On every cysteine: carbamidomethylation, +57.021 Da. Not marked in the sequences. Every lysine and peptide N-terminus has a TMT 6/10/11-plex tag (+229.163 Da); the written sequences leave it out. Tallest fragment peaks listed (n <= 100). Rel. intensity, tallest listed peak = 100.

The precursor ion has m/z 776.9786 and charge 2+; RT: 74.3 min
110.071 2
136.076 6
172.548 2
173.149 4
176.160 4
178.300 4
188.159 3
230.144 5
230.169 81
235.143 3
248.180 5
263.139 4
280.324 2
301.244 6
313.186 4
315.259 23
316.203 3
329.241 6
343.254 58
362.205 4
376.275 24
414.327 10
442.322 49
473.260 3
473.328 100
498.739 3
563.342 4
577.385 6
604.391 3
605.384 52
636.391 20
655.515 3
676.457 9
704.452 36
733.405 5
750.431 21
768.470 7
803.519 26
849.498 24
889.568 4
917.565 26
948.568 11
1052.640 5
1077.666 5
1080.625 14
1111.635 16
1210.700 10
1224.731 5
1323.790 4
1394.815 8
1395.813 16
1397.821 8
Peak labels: 473.328 y2, 230.169 tag ion, 343.254 b1, 605.384 b3, 442.322 b2, 704.452 b4, 803.519 b5, 917.565 b6, 376.275 y1, 849.498 y5, 315.259 a1, 750.431 y4, 636.391 y3, 1111.635 y7, 1080.625 b7, 948.568 y6, 414.327 a2, 1210.700 y8, 676.457 a4, 768.470 precursor-NH3^2, 577.385 a3, 136.076 imm. Y, 733.405 y4-NH3, 263.139 int. VY, 313.186 int. VVN, 889.568 a6, 362.205 int. VYV, 235.143 int. VY-CO
Sequence: LVYVVNYPK 99%
PTMs: only the fixed ones
Calculated mass: 1551.9430 Da
Precursor mass error: -0.3 ppm
Intensity explained: 85%
Bond coverage: 8 of 8
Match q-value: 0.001
Measured neutral mass: 1551.943 Da
Peptide ends: one end was not made by the enzyme

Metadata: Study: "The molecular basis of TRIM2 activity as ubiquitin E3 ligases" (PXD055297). Organisms in this study: Homo sapiens and Mus musculus. Conditions of this sample: method: TMT isobaric labelling, high pH reversed-phase fractionation, nanoLC-MS/MS DDA; fraction: fraction 7. Protease used: trypsin. MS/MS fragmentation: HCD.